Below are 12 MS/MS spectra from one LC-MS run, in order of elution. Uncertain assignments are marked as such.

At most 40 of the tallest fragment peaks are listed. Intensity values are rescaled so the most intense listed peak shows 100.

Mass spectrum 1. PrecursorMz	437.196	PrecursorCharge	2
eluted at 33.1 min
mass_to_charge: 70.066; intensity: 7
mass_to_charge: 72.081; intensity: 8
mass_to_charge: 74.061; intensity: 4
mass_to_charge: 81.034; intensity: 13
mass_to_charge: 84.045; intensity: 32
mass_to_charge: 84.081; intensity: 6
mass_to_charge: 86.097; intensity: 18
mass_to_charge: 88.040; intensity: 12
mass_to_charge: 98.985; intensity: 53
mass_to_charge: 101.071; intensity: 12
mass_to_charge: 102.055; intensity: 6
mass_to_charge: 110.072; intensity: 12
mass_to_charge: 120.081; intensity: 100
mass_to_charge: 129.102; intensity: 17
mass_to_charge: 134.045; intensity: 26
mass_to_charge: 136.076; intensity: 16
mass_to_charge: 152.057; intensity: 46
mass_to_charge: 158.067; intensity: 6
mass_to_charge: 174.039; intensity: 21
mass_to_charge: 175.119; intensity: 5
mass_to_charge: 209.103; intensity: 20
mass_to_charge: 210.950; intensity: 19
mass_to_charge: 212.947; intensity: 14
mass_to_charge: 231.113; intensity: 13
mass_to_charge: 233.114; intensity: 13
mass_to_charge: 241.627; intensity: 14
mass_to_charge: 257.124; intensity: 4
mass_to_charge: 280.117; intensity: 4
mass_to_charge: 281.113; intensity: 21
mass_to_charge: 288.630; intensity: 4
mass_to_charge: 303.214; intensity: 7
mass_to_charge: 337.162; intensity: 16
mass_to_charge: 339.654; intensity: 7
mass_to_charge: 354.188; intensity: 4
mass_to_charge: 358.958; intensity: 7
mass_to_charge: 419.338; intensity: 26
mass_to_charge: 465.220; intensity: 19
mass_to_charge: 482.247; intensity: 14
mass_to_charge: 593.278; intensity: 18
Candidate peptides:
1. AHQQQFD (fairly confident, 95%)
Elemental formula: C37H52N12O13
Cleavage: one end was not made by the enzyme
Annotated peaks: Imm-F 120.081; Imm-Q-NH3 84.045; y1 134.045; y2 281.113; b2 209.103; b4 465.220; b5 593.278; b3 337.162; b4^2+ 233.114; Imm-Q 101.071; Imm-H 110.072; Imm-D 88.040; b5-NH3^2+ 288.630

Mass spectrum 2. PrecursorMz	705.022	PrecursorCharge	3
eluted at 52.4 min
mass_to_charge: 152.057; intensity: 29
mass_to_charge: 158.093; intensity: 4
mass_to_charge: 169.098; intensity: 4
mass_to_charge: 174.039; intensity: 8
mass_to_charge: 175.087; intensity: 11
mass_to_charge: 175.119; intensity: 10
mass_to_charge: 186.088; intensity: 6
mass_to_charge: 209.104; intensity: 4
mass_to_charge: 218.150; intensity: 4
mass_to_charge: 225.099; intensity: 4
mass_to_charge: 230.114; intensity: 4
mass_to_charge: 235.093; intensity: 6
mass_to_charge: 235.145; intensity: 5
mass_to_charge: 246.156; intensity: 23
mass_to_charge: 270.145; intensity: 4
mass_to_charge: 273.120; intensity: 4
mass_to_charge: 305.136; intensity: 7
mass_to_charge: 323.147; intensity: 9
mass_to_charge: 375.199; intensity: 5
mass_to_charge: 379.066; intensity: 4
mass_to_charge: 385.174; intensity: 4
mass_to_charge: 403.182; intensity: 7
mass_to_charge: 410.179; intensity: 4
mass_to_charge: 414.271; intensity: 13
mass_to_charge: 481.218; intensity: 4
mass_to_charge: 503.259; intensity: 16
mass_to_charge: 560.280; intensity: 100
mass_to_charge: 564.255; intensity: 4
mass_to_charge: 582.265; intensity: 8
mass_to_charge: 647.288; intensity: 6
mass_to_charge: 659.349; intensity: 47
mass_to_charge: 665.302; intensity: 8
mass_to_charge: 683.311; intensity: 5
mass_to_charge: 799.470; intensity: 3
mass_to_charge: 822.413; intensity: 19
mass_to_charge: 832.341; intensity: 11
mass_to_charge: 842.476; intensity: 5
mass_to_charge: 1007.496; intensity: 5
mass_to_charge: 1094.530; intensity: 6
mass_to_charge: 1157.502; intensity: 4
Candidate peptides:
1. YQQHGM(+15.99)APLTQEQK(+43.01)PVAK (doubtful, 35%)
2. something unlisted (leaning, 65%)
Annotated peaks: y4 414.271; b7 832.341; y7 842.476; y2 218.150

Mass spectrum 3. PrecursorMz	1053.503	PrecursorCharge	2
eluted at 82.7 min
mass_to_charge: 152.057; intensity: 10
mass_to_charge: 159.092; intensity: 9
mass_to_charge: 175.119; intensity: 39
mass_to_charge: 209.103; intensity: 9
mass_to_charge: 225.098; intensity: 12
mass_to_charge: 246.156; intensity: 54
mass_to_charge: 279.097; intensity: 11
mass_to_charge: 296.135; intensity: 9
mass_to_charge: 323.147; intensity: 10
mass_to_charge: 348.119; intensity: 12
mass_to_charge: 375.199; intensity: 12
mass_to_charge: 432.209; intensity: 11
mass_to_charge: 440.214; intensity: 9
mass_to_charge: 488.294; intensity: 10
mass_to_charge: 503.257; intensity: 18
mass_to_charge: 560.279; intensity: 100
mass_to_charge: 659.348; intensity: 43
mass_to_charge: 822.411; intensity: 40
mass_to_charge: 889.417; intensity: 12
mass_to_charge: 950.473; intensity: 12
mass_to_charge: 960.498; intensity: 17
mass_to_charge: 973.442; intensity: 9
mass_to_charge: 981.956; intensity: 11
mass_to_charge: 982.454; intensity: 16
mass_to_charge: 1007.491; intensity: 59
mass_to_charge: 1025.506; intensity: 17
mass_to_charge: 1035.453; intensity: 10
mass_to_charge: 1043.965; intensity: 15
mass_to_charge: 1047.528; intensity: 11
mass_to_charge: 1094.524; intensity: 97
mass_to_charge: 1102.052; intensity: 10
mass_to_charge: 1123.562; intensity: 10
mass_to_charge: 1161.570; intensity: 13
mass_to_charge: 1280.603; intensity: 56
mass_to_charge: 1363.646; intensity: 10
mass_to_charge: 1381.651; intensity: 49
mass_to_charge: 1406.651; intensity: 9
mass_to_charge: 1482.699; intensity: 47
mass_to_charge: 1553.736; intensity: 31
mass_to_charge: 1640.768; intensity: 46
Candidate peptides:
1. ATIDGLENMNSPEM(+15.99)VAAK(+43.01)R (doubtful, 35%)
2. something unlisted (leaning, 65%)
Annotated peaks: y1 175.119; y8 960.498; y10 1161.570; y9 1047.528; y4 488.294; b5-H2O 440.214; y12 1406.651

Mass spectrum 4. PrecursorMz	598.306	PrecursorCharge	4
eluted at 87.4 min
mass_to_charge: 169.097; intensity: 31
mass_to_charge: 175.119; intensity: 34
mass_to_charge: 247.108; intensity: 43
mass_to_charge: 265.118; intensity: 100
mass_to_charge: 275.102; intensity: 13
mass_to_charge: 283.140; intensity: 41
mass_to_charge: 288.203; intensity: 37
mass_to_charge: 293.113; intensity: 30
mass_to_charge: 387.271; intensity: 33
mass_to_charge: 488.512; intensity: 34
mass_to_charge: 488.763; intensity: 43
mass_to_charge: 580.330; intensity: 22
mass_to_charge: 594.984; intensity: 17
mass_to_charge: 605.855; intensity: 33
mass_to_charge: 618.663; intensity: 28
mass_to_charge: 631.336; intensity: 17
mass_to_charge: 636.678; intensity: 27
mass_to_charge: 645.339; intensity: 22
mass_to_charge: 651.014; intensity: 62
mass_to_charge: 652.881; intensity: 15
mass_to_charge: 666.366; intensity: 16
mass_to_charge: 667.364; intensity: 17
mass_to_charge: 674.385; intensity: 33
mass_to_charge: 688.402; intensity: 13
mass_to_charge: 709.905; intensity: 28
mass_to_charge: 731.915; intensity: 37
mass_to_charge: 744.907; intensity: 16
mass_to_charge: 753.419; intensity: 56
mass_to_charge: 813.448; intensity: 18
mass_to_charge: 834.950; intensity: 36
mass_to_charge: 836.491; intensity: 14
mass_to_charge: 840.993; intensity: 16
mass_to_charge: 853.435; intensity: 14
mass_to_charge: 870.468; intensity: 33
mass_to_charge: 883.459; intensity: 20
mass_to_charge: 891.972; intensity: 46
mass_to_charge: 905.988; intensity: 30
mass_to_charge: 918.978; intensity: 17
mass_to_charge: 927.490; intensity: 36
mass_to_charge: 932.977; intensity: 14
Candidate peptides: no peptide assigned

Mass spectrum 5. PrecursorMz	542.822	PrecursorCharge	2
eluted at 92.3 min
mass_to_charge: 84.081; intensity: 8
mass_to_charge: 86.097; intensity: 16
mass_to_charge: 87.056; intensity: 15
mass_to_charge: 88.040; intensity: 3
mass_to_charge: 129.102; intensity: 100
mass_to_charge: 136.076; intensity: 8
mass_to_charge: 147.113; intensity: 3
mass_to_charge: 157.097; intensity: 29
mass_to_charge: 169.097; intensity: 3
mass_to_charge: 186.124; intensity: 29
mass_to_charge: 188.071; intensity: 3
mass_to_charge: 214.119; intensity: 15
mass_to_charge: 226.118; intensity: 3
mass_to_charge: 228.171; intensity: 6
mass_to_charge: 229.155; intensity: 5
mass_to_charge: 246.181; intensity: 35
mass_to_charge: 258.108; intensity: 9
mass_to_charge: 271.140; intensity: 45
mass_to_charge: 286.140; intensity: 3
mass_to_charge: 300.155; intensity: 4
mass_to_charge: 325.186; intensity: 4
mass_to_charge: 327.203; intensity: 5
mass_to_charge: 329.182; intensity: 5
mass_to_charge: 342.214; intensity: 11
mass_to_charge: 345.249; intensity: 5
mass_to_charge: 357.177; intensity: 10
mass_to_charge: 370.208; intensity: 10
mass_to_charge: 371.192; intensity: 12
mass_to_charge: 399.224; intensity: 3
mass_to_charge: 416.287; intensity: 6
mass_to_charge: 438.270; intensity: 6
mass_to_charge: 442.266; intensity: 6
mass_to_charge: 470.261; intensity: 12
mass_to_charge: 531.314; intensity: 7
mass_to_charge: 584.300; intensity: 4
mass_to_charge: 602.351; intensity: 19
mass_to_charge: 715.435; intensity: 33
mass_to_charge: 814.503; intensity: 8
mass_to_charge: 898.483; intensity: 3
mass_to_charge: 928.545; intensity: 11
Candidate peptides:
1. GVNVLADAVKV (confident, 99%)
Elemental formula: C48H85N13O15
Cleavage: one end was not made by the enzyme
Annotated peaks: a2 129.102; b3 271.140; y2 246.181; y7 715.435; internal VN-CO 186.124; b2 157.097; y6 602.351; Imm-L/I 86.097; Imm-N 87.056; internal VN 214.119; internal LADA 371.192; a4 342.214; y9 928.545; internal ADAV 357.177; b4 370.208; internal ADA 258.108; Imm-K-NH3 84.081; y8 814.503; y5 531.314; y4 416.287; y2-H2O 228.171; y3 345.249; y2-NH3 229.155; internal NVL 327.203; internal LAD 300.155; internal DAV 286.140; internal VLAD 399.224; Imm-D 88.040

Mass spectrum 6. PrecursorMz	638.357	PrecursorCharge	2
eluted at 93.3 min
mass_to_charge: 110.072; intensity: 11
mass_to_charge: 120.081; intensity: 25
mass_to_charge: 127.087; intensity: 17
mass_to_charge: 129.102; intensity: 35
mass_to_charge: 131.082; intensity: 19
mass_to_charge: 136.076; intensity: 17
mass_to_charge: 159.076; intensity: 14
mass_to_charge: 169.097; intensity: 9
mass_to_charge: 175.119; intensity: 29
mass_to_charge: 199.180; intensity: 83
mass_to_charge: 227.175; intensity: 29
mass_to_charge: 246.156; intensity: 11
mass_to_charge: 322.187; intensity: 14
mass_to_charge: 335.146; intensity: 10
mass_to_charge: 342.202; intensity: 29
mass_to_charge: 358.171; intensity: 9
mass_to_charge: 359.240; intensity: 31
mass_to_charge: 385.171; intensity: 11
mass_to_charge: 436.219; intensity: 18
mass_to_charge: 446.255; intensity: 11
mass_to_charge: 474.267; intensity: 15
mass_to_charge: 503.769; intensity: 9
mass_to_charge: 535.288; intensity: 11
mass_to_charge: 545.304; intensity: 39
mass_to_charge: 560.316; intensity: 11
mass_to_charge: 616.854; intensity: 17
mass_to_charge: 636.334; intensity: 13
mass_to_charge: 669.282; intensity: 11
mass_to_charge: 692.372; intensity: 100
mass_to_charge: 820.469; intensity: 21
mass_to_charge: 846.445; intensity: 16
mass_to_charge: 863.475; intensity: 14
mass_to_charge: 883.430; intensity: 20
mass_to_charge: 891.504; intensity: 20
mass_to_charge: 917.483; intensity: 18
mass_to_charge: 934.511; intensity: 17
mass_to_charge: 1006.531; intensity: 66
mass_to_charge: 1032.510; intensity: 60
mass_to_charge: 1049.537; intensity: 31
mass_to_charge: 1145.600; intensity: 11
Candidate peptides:
1. ILDAK(+43.01)FADIAR (tentative, 55%)
2. (+43.01)-ILDAKFADIAR (doubtful, 30%)
3. something unlisted (doubtful, 15%)
Annotated peaks (best match): y6 692.372; a2 199.180; y9-NH3 1032.510; y5 545.304; y3 359.240; y9 1049.537; y1 175.119; b2 227.175; b3 342.202; Imm-F 120.081; y8 934.511; y7-NH3 846.445; y4 474.267; y7 863.475; y10-NH3 1145.600; y2 246.156; internal DAK(+43.01) 358.171

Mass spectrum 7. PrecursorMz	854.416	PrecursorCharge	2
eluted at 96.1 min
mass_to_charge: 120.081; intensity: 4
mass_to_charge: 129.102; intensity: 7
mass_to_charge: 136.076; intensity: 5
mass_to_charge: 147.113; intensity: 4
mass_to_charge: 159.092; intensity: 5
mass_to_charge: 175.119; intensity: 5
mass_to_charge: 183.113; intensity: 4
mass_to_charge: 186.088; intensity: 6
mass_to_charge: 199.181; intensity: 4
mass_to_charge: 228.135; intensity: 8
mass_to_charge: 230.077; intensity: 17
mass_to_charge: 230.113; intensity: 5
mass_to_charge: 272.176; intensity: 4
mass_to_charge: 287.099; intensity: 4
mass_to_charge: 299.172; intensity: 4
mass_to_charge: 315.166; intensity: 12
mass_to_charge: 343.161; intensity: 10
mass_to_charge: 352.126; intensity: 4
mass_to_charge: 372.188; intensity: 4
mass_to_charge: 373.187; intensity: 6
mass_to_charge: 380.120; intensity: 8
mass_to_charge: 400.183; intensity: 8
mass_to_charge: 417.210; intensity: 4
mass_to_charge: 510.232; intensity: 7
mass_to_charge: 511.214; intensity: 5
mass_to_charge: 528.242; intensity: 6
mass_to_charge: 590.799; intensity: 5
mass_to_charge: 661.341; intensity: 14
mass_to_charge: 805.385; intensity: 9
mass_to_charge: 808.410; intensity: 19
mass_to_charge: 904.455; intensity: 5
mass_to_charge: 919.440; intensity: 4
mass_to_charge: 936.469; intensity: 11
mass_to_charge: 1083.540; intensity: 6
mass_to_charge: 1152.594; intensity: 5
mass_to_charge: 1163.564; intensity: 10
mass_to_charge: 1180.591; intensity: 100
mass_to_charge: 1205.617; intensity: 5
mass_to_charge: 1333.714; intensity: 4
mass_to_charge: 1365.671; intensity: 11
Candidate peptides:
1. GGDLGQPFQFKNFRD(-18.01) (leaning, 80%)
2. something unlisted (doubtful, 20%)
Annotated peaks: y9 1180.591; y6 808.410; b3 230.077; y5 661.341; a4 315.166; y7 936.469; y11 1365.671; y9-NH3 1163.564; b4 343.161; b5 400.183; b6-H2O 510.232; y8 1083.540; internal QPF 373.187; b6 528.242; internal GQ 186.088; b6-NH3 511.214; y9^2+ 590.799; Imm-F 120.081; a5 372.188; y7-NH3 919.440; internal LGQ 299.172

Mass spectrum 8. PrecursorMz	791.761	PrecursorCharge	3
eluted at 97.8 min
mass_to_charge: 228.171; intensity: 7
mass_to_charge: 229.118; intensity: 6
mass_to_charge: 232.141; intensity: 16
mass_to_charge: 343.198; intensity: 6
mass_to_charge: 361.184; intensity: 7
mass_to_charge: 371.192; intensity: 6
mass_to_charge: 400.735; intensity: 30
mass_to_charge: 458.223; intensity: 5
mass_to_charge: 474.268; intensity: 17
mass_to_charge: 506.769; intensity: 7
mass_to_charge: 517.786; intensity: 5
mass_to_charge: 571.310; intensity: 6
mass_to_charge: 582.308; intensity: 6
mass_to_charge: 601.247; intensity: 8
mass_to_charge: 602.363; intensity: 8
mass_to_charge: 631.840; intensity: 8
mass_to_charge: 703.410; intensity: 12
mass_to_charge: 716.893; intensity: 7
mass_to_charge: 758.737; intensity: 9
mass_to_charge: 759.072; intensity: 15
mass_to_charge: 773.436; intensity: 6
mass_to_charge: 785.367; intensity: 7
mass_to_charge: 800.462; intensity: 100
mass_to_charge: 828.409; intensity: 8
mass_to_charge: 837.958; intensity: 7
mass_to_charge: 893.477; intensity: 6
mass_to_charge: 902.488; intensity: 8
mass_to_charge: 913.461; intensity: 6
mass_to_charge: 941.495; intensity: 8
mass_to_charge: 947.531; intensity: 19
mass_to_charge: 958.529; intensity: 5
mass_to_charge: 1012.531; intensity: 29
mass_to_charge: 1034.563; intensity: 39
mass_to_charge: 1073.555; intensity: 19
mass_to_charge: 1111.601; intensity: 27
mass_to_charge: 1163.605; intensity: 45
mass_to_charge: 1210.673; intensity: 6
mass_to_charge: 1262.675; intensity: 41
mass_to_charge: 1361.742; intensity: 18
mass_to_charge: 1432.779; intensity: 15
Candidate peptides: no confident match

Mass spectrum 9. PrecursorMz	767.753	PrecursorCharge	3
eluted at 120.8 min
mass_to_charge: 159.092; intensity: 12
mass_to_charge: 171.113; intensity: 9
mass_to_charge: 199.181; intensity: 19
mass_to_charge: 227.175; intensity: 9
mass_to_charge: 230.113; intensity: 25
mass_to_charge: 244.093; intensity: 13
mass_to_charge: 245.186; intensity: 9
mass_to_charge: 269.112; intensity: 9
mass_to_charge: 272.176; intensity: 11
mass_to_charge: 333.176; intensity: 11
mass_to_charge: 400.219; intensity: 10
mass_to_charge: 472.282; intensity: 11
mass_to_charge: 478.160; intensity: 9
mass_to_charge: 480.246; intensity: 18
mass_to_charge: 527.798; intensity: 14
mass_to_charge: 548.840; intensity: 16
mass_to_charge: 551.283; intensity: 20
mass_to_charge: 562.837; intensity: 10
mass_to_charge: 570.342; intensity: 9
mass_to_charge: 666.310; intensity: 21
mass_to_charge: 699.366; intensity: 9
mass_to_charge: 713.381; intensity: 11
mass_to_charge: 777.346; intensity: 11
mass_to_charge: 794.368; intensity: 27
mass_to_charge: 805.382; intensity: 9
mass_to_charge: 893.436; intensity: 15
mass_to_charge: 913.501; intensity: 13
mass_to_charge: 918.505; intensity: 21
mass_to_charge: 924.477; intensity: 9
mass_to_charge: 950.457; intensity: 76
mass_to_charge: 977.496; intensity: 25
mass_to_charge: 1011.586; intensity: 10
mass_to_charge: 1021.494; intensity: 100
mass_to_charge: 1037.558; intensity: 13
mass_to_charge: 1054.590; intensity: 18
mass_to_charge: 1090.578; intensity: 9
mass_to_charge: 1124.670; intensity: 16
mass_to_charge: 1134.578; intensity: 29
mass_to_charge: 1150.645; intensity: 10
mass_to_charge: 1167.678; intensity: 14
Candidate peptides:
1. LGIK(+43.01)LDKDQLIAGVQDAFADK (tentative, 45%)
2. LGIKLDK(+43.01)DQLIAGVQDAFADK (tentative, 40%)
Annotated peaks (best match): y10 1021.494; y9 950.457; y11 1134.578; y7 794.368; y6 666.310; y5 551.283; internal LI-CO 199.181; y4 480.246; b9 1054.590; y8 893.436; b10 1167.678; b9^2+ 527.798; internal DQ 244.093; b9-NH3 1037.558; y3 333.176; y7-NH3 777.346; internal K(+43.01)LD 400.219; b10-NH3 1150.645; internal LI 227.175; b2 171.113

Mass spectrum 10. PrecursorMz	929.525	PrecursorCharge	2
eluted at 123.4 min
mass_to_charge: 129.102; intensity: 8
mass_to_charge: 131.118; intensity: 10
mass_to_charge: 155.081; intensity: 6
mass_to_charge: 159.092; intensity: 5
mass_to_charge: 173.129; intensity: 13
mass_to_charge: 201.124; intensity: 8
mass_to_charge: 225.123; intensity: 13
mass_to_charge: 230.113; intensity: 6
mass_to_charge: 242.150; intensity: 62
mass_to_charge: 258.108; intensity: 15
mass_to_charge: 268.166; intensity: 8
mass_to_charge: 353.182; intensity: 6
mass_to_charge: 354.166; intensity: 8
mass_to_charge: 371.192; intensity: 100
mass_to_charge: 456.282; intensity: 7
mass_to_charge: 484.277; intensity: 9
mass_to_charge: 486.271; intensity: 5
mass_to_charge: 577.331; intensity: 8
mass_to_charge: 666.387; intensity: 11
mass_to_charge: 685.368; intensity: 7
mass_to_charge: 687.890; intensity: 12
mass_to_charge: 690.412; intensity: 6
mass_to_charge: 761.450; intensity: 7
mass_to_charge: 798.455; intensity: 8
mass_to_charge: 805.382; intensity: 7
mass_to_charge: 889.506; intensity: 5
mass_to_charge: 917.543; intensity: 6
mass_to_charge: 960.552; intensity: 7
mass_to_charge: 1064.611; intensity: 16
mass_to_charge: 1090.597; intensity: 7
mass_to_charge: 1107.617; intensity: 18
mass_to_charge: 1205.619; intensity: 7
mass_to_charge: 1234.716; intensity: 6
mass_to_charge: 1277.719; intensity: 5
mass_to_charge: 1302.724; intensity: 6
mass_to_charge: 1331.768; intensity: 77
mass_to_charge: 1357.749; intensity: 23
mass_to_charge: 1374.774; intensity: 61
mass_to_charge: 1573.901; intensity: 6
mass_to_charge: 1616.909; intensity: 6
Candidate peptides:
1. IQELPGIFAQALSTAK(+43.01)K (fairly confident, 85%)
2. something unlisted (doubtful, 15%)
Elemental formula: C84H140N22O25
Annotated peaks: b3 371.192; b2 242.150; y13 1374.774; y13-NH3 1357.749; y10 1107.617; internal QE 258.108; b2-NH3 225.123; internal LS-CO 173.129; y13^2+ 687.890; b4 484.277; b3-NH3 354.166; y1-H2O 129.102; internal LPG 268.166; y5 577.331; internal LS 201.124; y7 761.450; y10-NH3 1090.597; y9 960.552; a4 456.282; b3-H2O 353.182; y15 1616.909; internal PG 155.081; internal QE-CO 230.113; y6 690.412; internal PGIFA 486.271; y8 889.506; y12 1277.719

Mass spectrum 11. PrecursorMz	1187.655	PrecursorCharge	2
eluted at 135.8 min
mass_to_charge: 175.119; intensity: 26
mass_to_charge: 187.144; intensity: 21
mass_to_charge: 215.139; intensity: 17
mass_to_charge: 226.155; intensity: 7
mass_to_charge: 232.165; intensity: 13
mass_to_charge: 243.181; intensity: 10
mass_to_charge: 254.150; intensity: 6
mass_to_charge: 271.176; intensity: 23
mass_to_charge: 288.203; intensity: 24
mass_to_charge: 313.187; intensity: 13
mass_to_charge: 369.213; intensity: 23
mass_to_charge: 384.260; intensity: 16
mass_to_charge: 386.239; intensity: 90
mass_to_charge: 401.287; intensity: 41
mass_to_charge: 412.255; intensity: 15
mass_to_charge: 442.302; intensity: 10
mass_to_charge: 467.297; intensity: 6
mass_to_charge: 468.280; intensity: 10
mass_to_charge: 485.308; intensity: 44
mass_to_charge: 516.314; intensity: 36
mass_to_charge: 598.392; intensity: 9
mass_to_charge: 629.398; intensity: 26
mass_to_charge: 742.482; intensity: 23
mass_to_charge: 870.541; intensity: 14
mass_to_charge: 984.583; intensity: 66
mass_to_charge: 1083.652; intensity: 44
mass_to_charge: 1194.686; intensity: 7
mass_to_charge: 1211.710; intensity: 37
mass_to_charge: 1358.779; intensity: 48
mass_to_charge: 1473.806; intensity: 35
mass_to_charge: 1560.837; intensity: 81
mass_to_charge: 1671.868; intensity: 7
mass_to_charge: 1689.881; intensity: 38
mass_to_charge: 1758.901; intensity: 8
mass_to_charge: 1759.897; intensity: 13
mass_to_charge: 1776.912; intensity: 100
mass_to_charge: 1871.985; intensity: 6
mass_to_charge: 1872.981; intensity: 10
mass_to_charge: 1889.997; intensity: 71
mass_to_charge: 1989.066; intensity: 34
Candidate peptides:
1. TIK(+43.01)VLSESDFQVNQLLDILR (fairly confident, 90%)
Elemental formula: C105H176N28O34
Annotated peaks: y15 1776.912; b3 386.239; y13 1560.837; y16 1889.997; y8 984.583; y11 1358.779; y9 1083.652; b4 485.308; y3 401.287; y14 1689.881; y10 1211.710; y4 516.314; y12 1473.806; y17 1989.066; y1 175.119; y5 629.398; y2 288.203; b3-NH3 369.213; y2-NH3 271.176; y6 742.482; a2 187.144; b2 215.139; y3-NH3 384.260; y7 870.541; y15-NH3 1759.897; b4-NH3 468.280; y16-NH3 1872.981; b5 598.392; y15-H2O 1758.901; y10-NH3 1194.686; y14-H2O 1671.868; y16-H2O 1871.985; b4-H2O 467.297

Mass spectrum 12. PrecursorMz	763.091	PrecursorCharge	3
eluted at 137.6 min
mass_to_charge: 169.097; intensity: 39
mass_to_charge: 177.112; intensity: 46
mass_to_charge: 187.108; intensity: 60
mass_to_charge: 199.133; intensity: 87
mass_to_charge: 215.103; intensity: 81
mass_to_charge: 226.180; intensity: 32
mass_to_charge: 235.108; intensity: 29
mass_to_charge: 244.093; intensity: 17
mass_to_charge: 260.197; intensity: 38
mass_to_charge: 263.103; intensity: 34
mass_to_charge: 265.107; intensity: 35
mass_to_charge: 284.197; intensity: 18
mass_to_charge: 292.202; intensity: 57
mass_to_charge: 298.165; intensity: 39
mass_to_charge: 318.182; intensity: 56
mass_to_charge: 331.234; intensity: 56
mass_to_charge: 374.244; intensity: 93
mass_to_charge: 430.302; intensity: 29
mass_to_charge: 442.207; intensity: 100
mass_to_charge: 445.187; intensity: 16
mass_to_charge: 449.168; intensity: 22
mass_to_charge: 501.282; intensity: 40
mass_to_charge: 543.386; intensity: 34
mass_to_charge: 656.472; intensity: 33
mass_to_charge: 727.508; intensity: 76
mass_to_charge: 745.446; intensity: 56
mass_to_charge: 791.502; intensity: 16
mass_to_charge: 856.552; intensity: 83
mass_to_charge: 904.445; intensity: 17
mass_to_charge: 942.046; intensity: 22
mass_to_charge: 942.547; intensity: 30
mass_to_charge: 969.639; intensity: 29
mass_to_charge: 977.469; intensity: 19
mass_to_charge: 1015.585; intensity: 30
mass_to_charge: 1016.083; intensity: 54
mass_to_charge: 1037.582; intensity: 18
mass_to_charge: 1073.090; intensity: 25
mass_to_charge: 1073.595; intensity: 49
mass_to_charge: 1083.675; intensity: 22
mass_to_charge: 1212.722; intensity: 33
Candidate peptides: unassigned

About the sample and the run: Digestion: trypsin. MS2 spectra: HCD, acquired on Q Exactive HF.